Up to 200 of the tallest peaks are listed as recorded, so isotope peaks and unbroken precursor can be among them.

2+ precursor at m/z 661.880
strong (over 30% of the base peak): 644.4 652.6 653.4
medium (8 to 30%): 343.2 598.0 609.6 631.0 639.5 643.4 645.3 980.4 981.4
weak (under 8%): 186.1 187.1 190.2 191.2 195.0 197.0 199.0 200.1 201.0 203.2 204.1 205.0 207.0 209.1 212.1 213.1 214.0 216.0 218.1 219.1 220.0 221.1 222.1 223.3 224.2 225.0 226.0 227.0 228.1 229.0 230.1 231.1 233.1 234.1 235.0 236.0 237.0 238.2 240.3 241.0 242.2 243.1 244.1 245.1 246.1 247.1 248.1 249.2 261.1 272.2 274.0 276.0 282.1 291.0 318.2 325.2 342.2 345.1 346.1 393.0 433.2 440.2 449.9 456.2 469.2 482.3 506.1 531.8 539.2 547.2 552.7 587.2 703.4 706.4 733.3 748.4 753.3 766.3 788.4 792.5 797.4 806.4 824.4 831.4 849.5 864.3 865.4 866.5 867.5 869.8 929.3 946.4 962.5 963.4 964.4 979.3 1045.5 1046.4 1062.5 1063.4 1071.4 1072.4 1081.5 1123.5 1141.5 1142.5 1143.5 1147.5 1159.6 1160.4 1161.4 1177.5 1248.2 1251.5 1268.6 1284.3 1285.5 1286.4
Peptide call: K[+4.0251]QVNYEVDR[+6.0201]R[+6.0201]
How sure: confident
Modified residues: a SILAC label on K1, a heavy SILAC label on R9 and a heavy SILAC label on R10; Monoisotopic mass: 1321.7443 Da; Intensity explained: 33%; Bond coverage: 5 of 9; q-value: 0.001; Protein's organism: Homo sapiens
What each peak is:
- 325.2: y2-H2O
- 342.2: b3-H2O
- 343.2: y2 or b3-NH3
- 456.2: b4-H2O
- 531.8: y8^2
- 539.2: y4-H2O
- 652.6: prec-H2O^2
- 766.3: b6
- 849.5: y6
- 980.4: b8
- 981.4: b8 iso1
- 1142.5: b9
- 1143.5: b9 iso1

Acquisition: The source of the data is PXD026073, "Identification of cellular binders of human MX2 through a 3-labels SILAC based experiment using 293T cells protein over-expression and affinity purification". Sample: Homo sapiens. Sample details: strain: 293T; material: cell lysate; extract: streptavidin affinity purification. Proteolysis: trypsin. These spectra were measured on LTQ Orbitrap Velos. Expect fragment mass errors of up to 0.5 m/z.